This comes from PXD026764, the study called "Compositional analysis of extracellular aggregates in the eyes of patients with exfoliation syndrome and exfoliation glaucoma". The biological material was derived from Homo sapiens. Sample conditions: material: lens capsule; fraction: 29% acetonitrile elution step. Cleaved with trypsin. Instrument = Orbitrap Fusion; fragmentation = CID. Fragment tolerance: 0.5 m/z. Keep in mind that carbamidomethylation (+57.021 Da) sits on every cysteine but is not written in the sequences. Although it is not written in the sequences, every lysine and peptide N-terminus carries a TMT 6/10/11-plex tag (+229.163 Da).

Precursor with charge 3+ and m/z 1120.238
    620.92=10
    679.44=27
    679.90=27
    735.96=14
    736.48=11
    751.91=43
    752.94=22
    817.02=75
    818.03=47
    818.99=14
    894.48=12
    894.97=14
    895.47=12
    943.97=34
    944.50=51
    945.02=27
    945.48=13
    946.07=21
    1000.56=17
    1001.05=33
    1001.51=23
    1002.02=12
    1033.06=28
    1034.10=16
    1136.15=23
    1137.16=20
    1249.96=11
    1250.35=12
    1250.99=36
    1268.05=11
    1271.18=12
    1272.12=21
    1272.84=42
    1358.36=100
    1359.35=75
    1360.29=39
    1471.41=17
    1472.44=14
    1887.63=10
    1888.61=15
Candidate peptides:
  EVYMPSSIFQDDFVIPDISEPGTWK [very likely]
Bond coverage: 8 of 24
Explained peaks:
| m/z | ion |
|---|---|
| 620.92 | b3+ |
| 679.44 | y10++ |
| 735.96 | y11++ |
| 751.91 | b4+ |
| 752.94 | b4+ isotope |
| 817.02 | y5+ |
| 818.03 | y5+ isotope |
| 894.97 | b13++ |
| 944.50 | b14++ |
| 1001.05 | b15++ |
| 1033.06 | y7+ |
| 1034.10 | y7+ isotope |
| 1136.15 | b8+ |
| 1137.16 | b8+ isotope |
| 1271.18 | b20++ |
| 1358.36 | y10+ |
| 1359.35 | y10+ isotope |
| 1471.41 | y11+ |
| 1472.44 | y11+ isotope |
| 1887.63 | b14+ |